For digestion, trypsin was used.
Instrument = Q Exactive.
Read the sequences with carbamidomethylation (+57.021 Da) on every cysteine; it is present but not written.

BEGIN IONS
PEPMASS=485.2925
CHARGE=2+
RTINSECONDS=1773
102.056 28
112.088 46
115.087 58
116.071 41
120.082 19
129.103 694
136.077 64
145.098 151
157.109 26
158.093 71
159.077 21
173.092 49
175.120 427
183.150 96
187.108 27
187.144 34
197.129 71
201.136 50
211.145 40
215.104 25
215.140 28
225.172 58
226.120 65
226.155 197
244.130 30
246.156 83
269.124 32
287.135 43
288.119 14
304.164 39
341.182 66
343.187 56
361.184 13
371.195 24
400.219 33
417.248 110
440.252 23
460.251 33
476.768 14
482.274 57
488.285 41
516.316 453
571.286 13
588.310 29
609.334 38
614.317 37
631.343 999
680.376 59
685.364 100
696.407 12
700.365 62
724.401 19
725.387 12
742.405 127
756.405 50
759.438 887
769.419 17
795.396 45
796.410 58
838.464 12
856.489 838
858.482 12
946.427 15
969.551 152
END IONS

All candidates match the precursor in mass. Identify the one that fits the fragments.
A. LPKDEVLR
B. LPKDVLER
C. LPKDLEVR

LPKDVLER, candidate B.

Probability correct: 99%
Ions assigned: 102.06 = imm(E); 112.09 = imm(R-NH3); 157.11 = y1-H2O; 158.09 = y1-NH3; 175.12 = y1; 183.15 = a2; 187.11 = internal-DV-CO; 211.15 = b2; 215.10 = internal-DV; 226.16 = internal-PK; 244.13 = internal-KD; 287.14 = y2-NH3; 304.16 = y2; 341.18 = internal-PKD; 400.22 = y3-NH3; 417.25 = y3; 440.25 = internal-PKDV; 516.32 = y4; 614.32 = y5-NH3; 631.34 = y5; 742.41 = y6-NH3; 759.44 = y6; 856.49 = y7